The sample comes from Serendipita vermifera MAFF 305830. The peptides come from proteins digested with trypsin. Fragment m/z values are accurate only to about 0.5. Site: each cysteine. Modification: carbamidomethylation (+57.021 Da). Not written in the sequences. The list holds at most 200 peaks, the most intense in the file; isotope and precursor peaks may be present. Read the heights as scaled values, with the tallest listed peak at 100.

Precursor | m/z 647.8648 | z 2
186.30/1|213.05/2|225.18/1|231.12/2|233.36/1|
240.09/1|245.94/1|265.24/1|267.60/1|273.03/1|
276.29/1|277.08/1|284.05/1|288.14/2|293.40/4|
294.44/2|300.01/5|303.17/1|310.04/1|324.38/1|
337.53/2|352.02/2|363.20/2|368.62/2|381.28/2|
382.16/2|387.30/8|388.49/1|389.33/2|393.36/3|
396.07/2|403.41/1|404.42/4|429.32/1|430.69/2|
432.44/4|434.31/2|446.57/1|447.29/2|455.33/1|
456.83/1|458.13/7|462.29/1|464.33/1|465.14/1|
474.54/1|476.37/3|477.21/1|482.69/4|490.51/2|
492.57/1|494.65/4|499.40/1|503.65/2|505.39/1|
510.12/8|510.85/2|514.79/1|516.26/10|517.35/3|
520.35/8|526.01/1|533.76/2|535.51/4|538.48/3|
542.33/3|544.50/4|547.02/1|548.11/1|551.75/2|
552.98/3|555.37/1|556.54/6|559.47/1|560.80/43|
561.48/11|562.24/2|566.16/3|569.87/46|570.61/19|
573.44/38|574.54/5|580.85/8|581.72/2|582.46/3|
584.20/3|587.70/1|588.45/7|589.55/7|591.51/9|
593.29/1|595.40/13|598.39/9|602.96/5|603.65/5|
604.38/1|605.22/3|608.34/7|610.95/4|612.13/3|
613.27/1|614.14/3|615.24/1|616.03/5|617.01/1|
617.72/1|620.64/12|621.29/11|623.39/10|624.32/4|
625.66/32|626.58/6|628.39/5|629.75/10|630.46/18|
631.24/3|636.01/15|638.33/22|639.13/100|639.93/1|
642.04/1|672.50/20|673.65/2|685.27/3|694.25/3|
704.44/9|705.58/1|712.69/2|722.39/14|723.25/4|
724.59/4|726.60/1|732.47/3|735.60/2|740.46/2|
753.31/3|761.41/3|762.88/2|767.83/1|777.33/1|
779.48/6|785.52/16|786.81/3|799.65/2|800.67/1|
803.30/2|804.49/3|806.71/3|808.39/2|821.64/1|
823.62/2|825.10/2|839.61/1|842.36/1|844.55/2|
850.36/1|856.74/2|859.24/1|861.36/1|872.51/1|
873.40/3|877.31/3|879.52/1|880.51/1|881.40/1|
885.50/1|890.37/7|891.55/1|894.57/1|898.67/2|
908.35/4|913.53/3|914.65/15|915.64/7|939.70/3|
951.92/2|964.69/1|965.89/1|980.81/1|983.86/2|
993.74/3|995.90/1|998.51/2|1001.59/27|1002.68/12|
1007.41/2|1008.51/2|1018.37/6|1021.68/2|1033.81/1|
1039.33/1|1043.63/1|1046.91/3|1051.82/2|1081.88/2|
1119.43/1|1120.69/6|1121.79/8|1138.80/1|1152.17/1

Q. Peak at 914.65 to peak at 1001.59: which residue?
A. They sit 86.94 apart, and that matches serine (S) (residue mass 87.03).

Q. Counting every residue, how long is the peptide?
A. Its length is 12 residues.

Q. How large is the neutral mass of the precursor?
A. 1293.715 Da, which is the difference m/z − 1.00728 multiplied by 2.

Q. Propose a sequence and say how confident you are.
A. VGHSELVGEVIR [firm]

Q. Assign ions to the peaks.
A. b4 381.28, y3 387.30, y3 iso1 388.49, y4 516.26, y4 iso1 517.35, b11++ or y10-H2O++ 560.80, y10++ 569.87, y5 573.44, y5 iso1 574.54, a6 595.40, y11++ 598.39, b6 623.39, b6 iso1 624.32, precursor-H2O++ 639.13, y6 672.50, y6 iso1 673.65, b7-H2O 704.44, b7-H2O iso1 705.58, b7 722.39, b7 iso1 723.25, b8-H2O 761.41, b8 779.48, y7 785.52, y8 914.65, y8 iso1 915.64, y9 1001.59, y9 iso1 1002.68

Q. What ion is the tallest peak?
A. m/z 639.13 is due to precursor-H2O++, that is, the whole peptide after loss of water.

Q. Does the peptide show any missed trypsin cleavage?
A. No.

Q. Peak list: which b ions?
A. b4, b6, b7 and b8.

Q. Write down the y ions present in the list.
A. y3, y4, y5, y6, y7, y8, y9, y10 and y11.